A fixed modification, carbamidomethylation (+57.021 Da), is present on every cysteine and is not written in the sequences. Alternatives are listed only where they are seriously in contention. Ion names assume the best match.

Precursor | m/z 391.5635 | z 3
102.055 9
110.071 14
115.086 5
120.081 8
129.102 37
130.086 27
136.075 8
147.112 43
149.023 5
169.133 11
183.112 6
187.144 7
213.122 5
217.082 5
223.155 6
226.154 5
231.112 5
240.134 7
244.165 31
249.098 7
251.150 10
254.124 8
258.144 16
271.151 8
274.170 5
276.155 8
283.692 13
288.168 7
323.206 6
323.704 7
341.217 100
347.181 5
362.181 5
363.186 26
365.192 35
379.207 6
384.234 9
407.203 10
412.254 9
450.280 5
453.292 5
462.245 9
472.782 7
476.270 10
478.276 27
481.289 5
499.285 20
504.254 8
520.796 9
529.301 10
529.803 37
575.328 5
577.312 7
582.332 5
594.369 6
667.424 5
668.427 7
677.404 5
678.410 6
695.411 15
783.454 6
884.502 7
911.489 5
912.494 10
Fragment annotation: y_1 at 147.112, y_2 at 244.165, y_3 at 341.217, y_4 at 412.254, y_5 at 499.285, y_7 at 695.411, b_3 at 365.192, b_4 at 478.276, b_5 at 575.328, b_5++ at 288.168, y_1-H2O at 129.102, y_1-NH3 at 130.086, y_2-H2O at 226.154, y_3-H2O at 323.206, b_3-H2O at 347.181, b_9-NH3 at 912.494, a_4 at 450.280, HL-CO internal at 223.155, VSA-H2O internal at 240.134, HL internal at 251.150, VSA internal at 258.144, QHL internal at 379.207, imm H at 110.071
Proposed peptide: VQHLPVSAPPK
Posterior probability: 0.99
Modifications: none | Mass error: -2.3 ppm | Intensity explained: 57% | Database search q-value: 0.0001 | Protein's organism: Homo sapiens

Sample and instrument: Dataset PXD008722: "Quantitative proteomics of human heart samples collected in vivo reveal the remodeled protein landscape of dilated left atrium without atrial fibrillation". Origin (species): Homo sapiens. Conditions of this sample: material: right atrium biopsy; clinical group: mitral valve regurgitation; fraction: 12. For digestion, trypsin was used. Spectra from Q Exactive, fragmentation method HCD.